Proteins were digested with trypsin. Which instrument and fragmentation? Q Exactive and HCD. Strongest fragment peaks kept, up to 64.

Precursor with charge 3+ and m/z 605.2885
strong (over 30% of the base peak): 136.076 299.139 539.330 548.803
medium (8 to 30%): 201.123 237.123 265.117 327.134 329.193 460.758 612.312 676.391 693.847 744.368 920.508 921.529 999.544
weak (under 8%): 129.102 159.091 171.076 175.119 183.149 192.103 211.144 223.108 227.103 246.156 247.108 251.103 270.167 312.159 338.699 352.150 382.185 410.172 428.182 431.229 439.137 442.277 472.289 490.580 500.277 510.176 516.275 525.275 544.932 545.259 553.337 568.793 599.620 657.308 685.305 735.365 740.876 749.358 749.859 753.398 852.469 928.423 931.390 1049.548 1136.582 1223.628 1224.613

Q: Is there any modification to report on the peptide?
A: Negative.

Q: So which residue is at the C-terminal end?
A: Arginine, symbol R.

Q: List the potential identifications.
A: {"YYTYSSEPFHPLPGR": "99%"}

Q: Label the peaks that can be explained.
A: 136.076 -> immonium Y; 175.119 -> y1; 183.149 -> internal PL-CO; 211.144 -> internal PL; 223.108 -> internal YS-CO; 227.103 -> internal EP; 237.123 -> internal YT-CO; 247.108 -> internal YT-H2O; 251.103 -> internal YS; 265.117 -> internal YT; 270.167 -> y5++; 299.139 -> a2; 327.134 -> b2; 329.193 -> y3; 338.699 -> y6++; 352.150 -> internal TYS; 382.185 -> internal PFH; 410.172 -> b3-H2O; 428.182 -> b3; 442.277 -> y4; 460.758 -> y8++; 516.275 -> y9-H2O++; 525.275 -> y9++; 539.330 -> y5; 568.793 -> y10++; 599.620 -> precursor-NH3+++; 612.312 -> y11++; 676.391 -> y6; 693.847 -> y12++; 735.365 -> y13-H2O++; 744.368 -> y13++; 920.508 -> y8; 1049.548 -> y9; 1136.582 -> y10; 1223.628 -> y11